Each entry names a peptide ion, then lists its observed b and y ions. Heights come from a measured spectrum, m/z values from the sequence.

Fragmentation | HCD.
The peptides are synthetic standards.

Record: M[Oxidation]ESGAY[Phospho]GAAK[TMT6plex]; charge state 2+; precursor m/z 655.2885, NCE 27
277.085: 979 [b(2)],
364.117: 420 [b(3)],
376.276: 779 [y(1)],
421.139: 130 [b(4)],
447.313: 759 [y(2)],
473.733: 90 [y(7)(2+)],
492.176: 220 [b(5)],
517.250: 490 [y(8)(2+)],
518.350: 310 [y(3)],
575.371: 999 [y(4)],
735.206: 220 [b(6)],
818.401: 490 [y(5)],
889.438: 210 [y(6)],
946.460: 440 [y(7)],
1033.492: 90 [y(8)]

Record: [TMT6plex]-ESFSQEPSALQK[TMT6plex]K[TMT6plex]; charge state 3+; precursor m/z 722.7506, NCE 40
359.213: 619 [b(1)],
367.270: 60 [y(2)(2+)],
376.276: 529 [y(1)],
431.300: 140 [y(3)(2+)],
446.245: 539 [b(2)],
487.842: 170 [y(4)(2+)],
523.360: 140 [y(5)(2+)],
566.876: 60 [y(6)(2+)],
593.313: 529 [b(3)],
615.403: 929 [y(7)(2+)],
679.924: 100 [y(8)(2+)],
680.345: 500 [b(4)],
733.534: 300 [y(2)],
743.953: 40 [y(9)(2+)],
787.469: 130 [y(10)(2+)],
808.404: 659 [b(5)],
861.004: 50 [y(11)(2+)],
861.592: 260 [y(3)],
895.988: 90 [b(12)(2+)],
904.520: 110 [y(12)(2+)],
937.446: 999 [b(6)],
974.676: 210 [y(4)],
1034.499: 50 [b(7)],
1045.713: 120 [y(5)],
1121.531: 100 [b(8)],
1132.745: 130 [y(6)],
1192.568: 150 [b(9)],
1229.798: 519 [y(7)],
1305.652: 90 [b(10)],
1358.841: 70 [y(8)],
1433.711: 60 [b(11)],
1486.899: 20 [y(9)],
1573.931: 30 [y(10)]

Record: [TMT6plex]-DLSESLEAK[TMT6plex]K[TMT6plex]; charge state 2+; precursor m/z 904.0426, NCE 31
345.197: 420 [b(1)],
376.276: 330 [y(1)],
458.281: 270 [b(2)],
523.852: 50 [y(5)(2+)],
545.313: 190 [b(3)],
567.368: 230 [y(6)(2+)],
631.890: 40 [y(7)(2+)],
674.356: 350 [b(4)],
675.406: 80 [y(8)(2+)],
716.408: 300 [b(9)(2+)],
731.948: 999 [y(9)(2+)],
733.534: 180 [y(2)],
761.388: 160 [b(5)],
804.571: 460 [y(3)],
874.472: 160 [b(6)],
933.613: 270 [y(4)],
1003.515: 450 [b(7)],
1046.697: 140 [y(5)],
1074.552: 160 [b(8)],
1133.729: 350 [y(6)],
1262.772: 160 [y(7)],
1349.804: 260 [y(8)],
1431.810: 180 [b(9)],
1462.888: 190 [y(9)]